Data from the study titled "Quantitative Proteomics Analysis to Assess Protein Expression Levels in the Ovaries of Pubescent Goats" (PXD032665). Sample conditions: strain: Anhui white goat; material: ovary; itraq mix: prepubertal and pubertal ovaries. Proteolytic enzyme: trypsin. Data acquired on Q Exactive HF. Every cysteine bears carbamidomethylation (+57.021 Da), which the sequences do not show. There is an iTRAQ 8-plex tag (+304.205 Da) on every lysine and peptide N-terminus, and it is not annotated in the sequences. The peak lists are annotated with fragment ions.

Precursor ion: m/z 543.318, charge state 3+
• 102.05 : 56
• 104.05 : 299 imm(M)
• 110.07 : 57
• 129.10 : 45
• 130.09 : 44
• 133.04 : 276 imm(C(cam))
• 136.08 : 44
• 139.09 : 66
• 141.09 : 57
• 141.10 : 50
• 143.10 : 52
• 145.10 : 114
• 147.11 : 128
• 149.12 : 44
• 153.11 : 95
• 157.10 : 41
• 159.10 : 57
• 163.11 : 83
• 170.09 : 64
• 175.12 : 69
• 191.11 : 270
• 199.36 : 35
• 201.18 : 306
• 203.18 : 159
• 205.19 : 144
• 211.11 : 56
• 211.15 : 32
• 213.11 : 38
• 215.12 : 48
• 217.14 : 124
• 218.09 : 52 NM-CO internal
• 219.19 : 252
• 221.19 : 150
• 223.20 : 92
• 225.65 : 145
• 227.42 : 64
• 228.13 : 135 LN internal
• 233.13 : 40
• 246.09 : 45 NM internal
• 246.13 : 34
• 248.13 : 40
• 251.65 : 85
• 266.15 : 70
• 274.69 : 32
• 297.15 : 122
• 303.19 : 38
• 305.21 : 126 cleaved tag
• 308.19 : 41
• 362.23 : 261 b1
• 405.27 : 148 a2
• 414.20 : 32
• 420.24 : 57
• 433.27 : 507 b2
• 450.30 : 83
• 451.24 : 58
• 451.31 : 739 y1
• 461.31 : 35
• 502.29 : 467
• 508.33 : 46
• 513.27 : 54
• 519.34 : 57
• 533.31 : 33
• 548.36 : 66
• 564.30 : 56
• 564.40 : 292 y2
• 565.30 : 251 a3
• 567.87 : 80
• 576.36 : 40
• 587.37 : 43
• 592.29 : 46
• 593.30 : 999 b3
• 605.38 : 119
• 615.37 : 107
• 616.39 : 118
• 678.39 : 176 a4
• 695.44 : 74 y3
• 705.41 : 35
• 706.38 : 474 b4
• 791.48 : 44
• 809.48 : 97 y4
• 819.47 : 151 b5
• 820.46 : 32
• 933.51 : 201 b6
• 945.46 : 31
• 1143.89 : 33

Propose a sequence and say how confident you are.
- GACILNMLK (prob. 0.99)

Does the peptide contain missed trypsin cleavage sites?
No, none.

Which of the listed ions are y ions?
y1, y2, y3 and y4.

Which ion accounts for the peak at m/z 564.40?
The ion at m/z 564.40 is y2, corresponding to the last 2 residues (LK), charge 1+.